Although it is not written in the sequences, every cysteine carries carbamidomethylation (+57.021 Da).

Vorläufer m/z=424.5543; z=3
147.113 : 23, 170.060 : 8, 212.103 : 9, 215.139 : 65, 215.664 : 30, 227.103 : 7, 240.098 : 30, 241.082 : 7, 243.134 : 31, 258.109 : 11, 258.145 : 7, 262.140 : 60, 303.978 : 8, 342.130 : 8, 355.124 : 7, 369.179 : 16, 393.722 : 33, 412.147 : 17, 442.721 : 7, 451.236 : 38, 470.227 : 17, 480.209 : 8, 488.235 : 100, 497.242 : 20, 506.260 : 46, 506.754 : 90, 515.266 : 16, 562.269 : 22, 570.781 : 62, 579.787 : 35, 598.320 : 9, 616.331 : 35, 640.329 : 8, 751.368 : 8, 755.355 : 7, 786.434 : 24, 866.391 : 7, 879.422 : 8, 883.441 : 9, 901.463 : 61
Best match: IEQDGIKPEDK - 0.99
Mods: none
Calculated monoisotopic mass: 1270.6405 Da
Bonds covered: 8 of 10
Measured neutral mass: 1270.641 Da
Residues the ladder does not order: G5-I6, P8-E9
Ions assigned:
147.113	y1
215.139	a2
227.103	internal PE
240.098	internal EQ-H2O
243.134	b2
258.109	internal EQ
262.140	y2
342.130	internal PED
393.722	y7²⁺
442.721	y8-NH3²⁺
451.236	y8²⁺
470.227	y4-H2O
488.235	y4
506.260	y9-H2O²⁺
506.754	y9-NH3²⁺
515.266	y9²⁺
570.781	y10-H2O²⁺
579.787	y10²⁺
598.320	y5-H2O
616.331	y5
786.434	y7
901.463	y8

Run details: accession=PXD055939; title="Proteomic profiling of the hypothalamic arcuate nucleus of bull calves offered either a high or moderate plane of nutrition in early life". The specimen is from Bos taurus. Conditions of this sample: material: hypothalamic arcuate nucleus. Digest: trypsin. The fragmentation method was HCD, and the measurements were made on Q Exactive HF.